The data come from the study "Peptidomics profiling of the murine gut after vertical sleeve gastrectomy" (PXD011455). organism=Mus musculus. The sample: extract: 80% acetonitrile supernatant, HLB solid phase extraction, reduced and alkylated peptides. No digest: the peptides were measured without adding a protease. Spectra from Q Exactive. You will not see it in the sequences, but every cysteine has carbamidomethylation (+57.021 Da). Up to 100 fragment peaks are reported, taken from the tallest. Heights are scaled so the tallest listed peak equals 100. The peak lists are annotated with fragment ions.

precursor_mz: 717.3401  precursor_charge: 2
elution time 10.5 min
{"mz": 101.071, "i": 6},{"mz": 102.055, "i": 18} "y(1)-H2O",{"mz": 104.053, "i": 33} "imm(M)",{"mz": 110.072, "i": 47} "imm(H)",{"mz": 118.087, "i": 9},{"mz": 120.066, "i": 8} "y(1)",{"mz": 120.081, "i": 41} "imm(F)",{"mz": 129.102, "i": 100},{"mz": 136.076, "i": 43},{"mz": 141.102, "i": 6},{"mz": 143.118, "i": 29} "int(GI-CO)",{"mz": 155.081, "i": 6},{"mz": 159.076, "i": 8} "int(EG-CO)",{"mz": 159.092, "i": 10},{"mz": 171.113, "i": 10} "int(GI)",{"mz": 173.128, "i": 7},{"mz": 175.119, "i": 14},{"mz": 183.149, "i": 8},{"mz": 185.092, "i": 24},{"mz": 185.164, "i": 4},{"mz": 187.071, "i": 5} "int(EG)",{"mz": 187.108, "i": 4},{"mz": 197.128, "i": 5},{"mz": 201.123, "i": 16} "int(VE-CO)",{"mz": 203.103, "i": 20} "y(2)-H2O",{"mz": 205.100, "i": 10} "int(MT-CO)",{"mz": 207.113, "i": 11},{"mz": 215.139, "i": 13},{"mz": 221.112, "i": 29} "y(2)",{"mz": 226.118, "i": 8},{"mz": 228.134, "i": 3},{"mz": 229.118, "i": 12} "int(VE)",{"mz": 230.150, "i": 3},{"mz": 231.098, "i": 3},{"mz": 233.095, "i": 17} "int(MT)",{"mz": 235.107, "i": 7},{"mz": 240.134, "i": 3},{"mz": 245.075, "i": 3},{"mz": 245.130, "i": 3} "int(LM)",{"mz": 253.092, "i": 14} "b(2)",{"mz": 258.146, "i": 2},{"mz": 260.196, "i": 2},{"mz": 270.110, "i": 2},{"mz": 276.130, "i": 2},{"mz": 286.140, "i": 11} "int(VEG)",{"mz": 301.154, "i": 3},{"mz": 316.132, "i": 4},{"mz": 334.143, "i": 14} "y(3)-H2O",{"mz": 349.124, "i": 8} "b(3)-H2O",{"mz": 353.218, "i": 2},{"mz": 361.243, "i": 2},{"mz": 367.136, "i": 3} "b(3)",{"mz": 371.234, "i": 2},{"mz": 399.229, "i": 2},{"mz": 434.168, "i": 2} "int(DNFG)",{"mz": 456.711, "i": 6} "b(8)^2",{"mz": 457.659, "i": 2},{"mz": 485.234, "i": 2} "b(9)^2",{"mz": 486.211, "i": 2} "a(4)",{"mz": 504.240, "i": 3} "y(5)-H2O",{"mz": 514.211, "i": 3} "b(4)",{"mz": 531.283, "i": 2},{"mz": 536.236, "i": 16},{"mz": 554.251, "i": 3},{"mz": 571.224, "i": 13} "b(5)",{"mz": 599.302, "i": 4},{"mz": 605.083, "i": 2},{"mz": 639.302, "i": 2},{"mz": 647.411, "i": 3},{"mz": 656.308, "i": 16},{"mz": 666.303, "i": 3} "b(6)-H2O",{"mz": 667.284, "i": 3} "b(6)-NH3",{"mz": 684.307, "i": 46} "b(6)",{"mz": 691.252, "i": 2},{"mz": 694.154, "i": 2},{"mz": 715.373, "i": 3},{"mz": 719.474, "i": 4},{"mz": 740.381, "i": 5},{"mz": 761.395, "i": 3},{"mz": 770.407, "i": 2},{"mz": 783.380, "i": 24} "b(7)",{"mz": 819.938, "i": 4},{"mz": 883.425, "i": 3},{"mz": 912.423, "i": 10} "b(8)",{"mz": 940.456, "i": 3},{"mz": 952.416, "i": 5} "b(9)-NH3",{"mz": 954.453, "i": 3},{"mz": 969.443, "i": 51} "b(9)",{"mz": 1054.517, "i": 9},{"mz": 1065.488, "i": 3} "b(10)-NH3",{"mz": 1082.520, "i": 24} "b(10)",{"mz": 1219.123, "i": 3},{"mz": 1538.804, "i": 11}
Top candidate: HDNFGIVEGLMTT (0.99)
Mods: none
Molecular formula: C62H96N16O21S